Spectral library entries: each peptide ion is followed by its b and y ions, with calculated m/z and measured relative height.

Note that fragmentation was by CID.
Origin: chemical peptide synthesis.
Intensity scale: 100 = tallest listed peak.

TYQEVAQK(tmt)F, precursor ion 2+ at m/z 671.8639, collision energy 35
265.118/1 b2
393.177/4 b3
411.258/1 y5++
475.779/2 y6++
522.219/10 b4
523.344/19 y2
539.808/17 y7++
589.324/100 b8++
621.288/21 b5
651.403/22 y3
692.325/8 b6
722.440/31 y4
820.384/10 b7
821.508/11 y5
950.551/8 y6
1078.609/2 y7

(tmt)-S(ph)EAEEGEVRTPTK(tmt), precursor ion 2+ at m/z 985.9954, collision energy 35
376.276/46 y1
397.169/6 b1
465.800/3 y6++
477.323/5 y2
526.211/6 b2
530.322/4 y7++
558.832/10 y8++
574.376/48 y3
597.248/5 b3
623.354/9 y9++
648.787/2 b9++
675.424/33 y4
687.875/5 y10++
699.311/5 b10++
723.393/27 y11++
726.291/21 b4
747.837/4 b11++
787.915/40 y12++
798.361/38 b12++
831.525/29 y5
855.333/65 b5
912.355/20 b6
930.593/100 y6
1041.397/36 b7
1059.636/5 y7
1116.657/89 y8
1140.466/12 b8
1245.700/34 y9
1296.567/6 b9
1374.743/9 y10
1397.615/9 b10
1445.780/32 y11
1574.822/17 y12
1595.715/7 b12

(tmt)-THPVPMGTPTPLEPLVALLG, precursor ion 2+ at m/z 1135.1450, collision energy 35
468.277/3 b2
585.397/2 y6
664.398/11 b4
682.450/2 y7
729.902/2 b12++
794.424/11 b13++
842.950/2 b14++
892.491/3 b6
899.492/15 b15++
924.576/2 y9
949.026/26 b16++
984.545/78 b17++
1021.629/2 y10
1041.087/100 b18++
1050.560/5 b8
1097.629/56 b19++
1122.677/1 y11
1219.730/4 y12
1248.661/5 b10
1458.798/3 b12
1587.840/18 b13
1605.892/9 y16

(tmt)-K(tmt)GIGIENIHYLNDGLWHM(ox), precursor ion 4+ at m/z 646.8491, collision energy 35
294.218/4 b1++
303.112/11 y2
379.270/4 b3++
407.781/4 b4++
464.323/35 b5++
472.224/2 y11+++
474.294/91 b9+++
489.191/9 y3
501.229/4 y8++
528.845/69 b6++
566.343/39 b11+++
582.761/7 y9++
585.866/100 b7++
587.428/13 b1
590.947/6 y14+++
602.276/6 y4
604.357/33 b12+++
609.954/22 y15+++
659.297/13 y5
661.707/65 b14+++
699.402/70 b15+++
707.832/4 y11++
710.937/39 b9++
761.428/37 b16+++
764.854/6 y12++
774.324/9 y6
792.469/7 b10++
807.114/15 b17+++
814.555/4 b4
849.011/4 b11++
885.917/4 y14++
888.367/20 y7
914.428/2 y15++
963.546/6 b13++
992.057/4 b14++
999.481/4 y17++
1001.451/19 y8
1048.599/19 b15++
1141.639/4 b16++
1164.514/15 y9

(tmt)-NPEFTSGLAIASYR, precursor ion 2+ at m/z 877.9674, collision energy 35
344.213/35 b1
425.214/2 y3
441.266/2 b2
496.251/5 y4
570.308/16 b3
609.336/5 y5
680.373/6 y6
706.364/2 y13++
717.377/11 b4
793.457/3 y7
818.425/8 b5
850.478/10 y8
905.457/4 b6
937.510/14 y9
962.478/10 b7
1038.558/17 y10
1075.562/8 b8
1146.599/16 b9
1185.626/28 y11
1259.683/13 b10
1314.669/4 y12
1330.720/8 b11
1411.722/100 y13
1417.752/3 b12
1580.816/3 b13